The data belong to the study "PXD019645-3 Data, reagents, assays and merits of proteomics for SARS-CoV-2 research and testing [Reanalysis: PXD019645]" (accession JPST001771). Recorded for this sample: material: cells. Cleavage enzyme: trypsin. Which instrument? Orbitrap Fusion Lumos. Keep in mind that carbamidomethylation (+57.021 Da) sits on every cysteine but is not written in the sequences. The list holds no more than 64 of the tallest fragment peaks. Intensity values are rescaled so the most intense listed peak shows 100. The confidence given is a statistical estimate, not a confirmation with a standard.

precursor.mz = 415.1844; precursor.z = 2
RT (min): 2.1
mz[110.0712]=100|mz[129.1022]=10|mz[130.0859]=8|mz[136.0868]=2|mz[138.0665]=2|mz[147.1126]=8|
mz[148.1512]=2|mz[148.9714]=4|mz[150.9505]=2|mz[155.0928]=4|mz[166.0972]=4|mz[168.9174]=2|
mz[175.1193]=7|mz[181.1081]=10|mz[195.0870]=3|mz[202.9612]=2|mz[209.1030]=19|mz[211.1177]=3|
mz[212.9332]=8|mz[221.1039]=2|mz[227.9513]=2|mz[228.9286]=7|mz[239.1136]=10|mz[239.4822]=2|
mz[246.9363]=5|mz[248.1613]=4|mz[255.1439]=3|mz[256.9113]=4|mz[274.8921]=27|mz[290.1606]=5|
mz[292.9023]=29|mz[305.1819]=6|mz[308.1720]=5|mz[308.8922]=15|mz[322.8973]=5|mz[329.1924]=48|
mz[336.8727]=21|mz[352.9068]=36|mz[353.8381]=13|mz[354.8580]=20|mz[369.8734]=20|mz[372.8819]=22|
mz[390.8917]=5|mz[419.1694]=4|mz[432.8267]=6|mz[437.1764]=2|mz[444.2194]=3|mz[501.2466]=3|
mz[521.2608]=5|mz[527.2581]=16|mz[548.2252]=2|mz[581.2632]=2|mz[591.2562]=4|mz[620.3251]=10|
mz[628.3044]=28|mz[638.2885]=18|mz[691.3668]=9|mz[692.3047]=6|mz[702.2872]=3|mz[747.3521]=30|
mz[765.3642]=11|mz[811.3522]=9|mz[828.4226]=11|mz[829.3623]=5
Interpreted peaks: 175.1193 y1 | 329.1924 y3 | 444.2194 y4 | 591.2562 y5 | 692.3047 y6 | 239.1136 b2 | 255.1439 y2-NH3 | 527.2581 y5-CH4SO | 628.3044 y6-CH4SO | 221.1039 b2-H2O | 437.1764 b4-CH4SO | 211.1177 a2 | 829.3623 prec | 110.0712 immonium H
Proposed peptides:
#1 HTM[+15.9949]DGPR, 99%
Elemental formula: C32H52N12O12S
Error: -0.7 ppm
Backbone bonds with an ion: 5 of 6
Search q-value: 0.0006
Measured neutral mass: 828.354 Da
Residues whose order the peaks leave open: G5-P6
Probable co-eluting peptide: HAVSEGTK (2+), giving 147.1126 y1 | 209.1030 b2 | 248.1613 y2 | 305.1819 y3 | 308.1720 b3 | 620.3251 y6 | 691.3668 y7